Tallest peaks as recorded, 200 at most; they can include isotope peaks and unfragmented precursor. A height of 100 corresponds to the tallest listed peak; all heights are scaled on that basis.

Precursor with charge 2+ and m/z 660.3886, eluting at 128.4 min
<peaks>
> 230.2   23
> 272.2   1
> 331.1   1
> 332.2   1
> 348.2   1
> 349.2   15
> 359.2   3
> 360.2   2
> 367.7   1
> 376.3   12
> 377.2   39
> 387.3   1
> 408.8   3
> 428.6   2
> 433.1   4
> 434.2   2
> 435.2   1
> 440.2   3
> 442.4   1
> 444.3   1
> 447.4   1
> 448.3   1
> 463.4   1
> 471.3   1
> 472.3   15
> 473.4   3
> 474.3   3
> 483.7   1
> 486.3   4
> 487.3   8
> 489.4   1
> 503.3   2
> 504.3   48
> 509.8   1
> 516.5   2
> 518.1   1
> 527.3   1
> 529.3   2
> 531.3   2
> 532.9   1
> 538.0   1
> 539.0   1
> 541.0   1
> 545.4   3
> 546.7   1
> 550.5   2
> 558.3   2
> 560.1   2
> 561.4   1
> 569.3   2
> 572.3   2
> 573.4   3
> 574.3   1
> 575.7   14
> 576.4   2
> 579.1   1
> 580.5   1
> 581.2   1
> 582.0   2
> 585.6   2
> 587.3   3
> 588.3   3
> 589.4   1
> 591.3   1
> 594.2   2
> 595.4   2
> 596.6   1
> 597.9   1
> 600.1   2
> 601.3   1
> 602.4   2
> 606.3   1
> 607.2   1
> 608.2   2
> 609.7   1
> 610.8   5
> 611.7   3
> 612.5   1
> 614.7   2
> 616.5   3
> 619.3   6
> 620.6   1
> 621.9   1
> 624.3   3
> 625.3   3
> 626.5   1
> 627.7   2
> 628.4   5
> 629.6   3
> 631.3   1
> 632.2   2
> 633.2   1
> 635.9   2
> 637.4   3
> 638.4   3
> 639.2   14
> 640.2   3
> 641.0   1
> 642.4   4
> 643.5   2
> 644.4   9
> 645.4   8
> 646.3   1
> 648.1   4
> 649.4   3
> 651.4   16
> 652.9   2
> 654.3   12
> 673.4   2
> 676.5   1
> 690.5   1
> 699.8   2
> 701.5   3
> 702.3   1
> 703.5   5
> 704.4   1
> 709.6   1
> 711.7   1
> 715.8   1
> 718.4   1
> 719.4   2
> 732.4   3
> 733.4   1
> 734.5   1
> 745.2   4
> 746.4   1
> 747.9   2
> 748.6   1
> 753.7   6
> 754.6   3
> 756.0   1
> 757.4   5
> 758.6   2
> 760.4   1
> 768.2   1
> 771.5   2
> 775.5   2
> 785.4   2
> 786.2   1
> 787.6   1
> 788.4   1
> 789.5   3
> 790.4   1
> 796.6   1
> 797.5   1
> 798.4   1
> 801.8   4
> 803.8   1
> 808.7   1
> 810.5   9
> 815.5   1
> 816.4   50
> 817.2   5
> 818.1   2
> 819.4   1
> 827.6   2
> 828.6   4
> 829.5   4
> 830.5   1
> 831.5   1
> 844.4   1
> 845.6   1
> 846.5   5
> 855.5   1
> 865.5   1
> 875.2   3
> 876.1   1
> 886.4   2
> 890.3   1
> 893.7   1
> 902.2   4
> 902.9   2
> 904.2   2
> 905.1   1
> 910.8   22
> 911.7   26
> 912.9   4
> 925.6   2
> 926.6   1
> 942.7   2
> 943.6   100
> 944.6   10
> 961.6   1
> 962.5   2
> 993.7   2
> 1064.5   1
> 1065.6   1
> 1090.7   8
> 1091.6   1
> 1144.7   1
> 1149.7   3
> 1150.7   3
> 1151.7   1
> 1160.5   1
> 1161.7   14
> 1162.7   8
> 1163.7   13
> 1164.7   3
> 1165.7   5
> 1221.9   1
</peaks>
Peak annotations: 376.3 [y1] | 504.3 [y2] | 619.3 [y3] | 732.4 [y4] | 789.5 [y5] | 846.5 [y6] | 943.6 [y7] | 472.3 [y7 2+] | 377.2 [b1] | 474.3 [b2] | 588.3 [b4] | 701.5 [b5] | 816.4 [b6] | 486.3 [y2-H2O] | 487.3 [y2-NH3] | 349.2 [a1] | 651.4 [parent-H2O 2+] | 589.4 [b4 isotope] | 702.3 [b5 isotope] | 733.4 [y4 isotope] | 790.4 [y5 isotope] | 817.2 [b6 isotope]
Shortlist:
1) (+229.16)-FPGGLDQK(+229.16) (confident, 99%)
PTMs: a TMT 6/10/11-plex tag on the N-terminus and a TMT 6/10/11-plex tag on K8 | Theoretical neutral mass: 1318.7651 Da | Precursor error: -1.8 ppm | Share of listed intensity explained: 41% | Bond coverage: 7 of 7 | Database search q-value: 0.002 | Source protein: Calreticulin (Calr, P18418) | Position in protein: 113-120 | Observed mass: 1318.763 Da | Specificity: one end was not made by the enzyme | Stretches of unproven order: none

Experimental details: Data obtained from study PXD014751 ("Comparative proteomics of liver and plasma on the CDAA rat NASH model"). The sample derives from Rattus norvegicus. Experimental condition: strain: Han Wistar (RjHan:WI); time: 12 weeks on diet; diet: CDAA and CSAA animals mixed in one TMT plex. Proteolytic enzyme: trypsin. For these measurements the instrument was Orbitrap Fusion Lumos and fragmentation was done by CID. Fragment masses are of low resolution, good to about 0.5 m/z.